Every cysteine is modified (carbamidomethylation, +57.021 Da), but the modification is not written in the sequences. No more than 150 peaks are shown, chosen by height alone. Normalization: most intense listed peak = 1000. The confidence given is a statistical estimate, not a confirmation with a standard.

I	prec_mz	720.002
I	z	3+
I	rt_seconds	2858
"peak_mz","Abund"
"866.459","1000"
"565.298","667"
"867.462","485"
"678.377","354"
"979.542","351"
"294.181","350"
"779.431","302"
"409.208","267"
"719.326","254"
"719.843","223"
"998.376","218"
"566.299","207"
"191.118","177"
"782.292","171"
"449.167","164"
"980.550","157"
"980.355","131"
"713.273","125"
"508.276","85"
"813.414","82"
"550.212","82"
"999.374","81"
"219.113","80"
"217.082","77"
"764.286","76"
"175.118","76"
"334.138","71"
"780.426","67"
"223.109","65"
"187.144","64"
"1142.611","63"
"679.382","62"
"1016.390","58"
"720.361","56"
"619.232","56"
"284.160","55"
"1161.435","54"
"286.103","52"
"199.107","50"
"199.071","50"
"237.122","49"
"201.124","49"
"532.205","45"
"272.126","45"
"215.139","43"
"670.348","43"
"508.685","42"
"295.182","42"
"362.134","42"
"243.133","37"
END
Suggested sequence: FADDTYSESYISTIGVDFK [90%]; or FADDTYTDSYISTIGVDFK [5%]
Calculated monoisotopic mass: 2156.9790 Da; Bonds covered: 14 of 18; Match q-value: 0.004; Neutral mass: 2156.984 Da; Stretches of unproven order: F1-A2, S7-S9, F18-K19
Peak labels for the first candidate:
int TI-CO 187.14
a2 191.12
int DT-H2O 199.07
int IS 201.12
int TI 215.14
int DT 217.08
b2 219.11
y2 294.18
y2 iso1 295.18
b3 334.14
y3 409.21
b4 449.17
y4 508.28
b5-H2O 532.21
b5 550.21
y5 565.30
y5 iso1 566.30
y6 678.38
y6 iso1 679.38
b6 713.27
y7 779.43
b7-H2O 782.29
y8 866.46
y8 iso1 867.46
y9 979.54
y9 iso1 980.55
b9-H2O 998.38
b9-H2O iso1 999.37
b9 1016.39
y10 1142.61
b10-H2O 1161.44

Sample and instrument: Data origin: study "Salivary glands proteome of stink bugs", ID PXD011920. Recorded for this sample: material: salivary glands (mature females); extract: soluble protein, trypsin digest. Protease for the digest: trypsin. Instrument of acquisition: Q Exactive Plus.